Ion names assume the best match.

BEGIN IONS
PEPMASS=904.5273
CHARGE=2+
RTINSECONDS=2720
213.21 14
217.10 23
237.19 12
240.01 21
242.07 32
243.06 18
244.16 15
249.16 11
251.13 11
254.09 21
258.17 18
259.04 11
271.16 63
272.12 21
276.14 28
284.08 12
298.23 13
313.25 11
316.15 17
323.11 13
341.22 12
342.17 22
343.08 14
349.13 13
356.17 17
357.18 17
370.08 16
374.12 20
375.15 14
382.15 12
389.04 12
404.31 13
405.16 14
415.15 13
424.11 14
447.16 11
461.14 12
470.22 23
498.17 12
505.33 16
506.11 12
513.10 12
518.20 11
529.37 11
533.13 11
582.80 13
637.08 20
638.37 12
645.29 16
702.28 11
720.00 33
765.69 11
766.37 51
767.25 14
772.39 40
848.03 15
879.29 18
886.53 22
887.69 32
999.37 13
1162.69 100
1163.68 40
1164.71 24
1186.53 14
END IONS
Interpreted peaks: b3 (242.07) | b4 (389.04) | b5 (518.20) | y7 (766.37) | y7 13C (767.25) | y16^2 (848.03) | y11 (1162.69) | y11 13C (1163.68)
Peptide candidates:
1) LAGFEQPSVLPGRLPVK - confident, 98%
Modified residues: none; Formula: C84H138N22O22; Theoretical neutral mass: 1807.0356 Da; Error: +2.5 ppm; Taxon: Bacillus subtilis

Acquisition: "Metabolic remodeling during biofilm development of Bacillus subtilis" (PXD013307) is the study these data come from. The sample originates from Bacillus subtilis subsp. subtilis NCIB 3610 = ATCC 6051 = DSM 10. The sample: strain: NCIB 3610; material: pellicle biofilm cells; time: 32 h. Protein cleavage by trypsin. Spectra were acquired by HCD fragmentation. The fragment scans are low resolution (about ±0.5 m/z).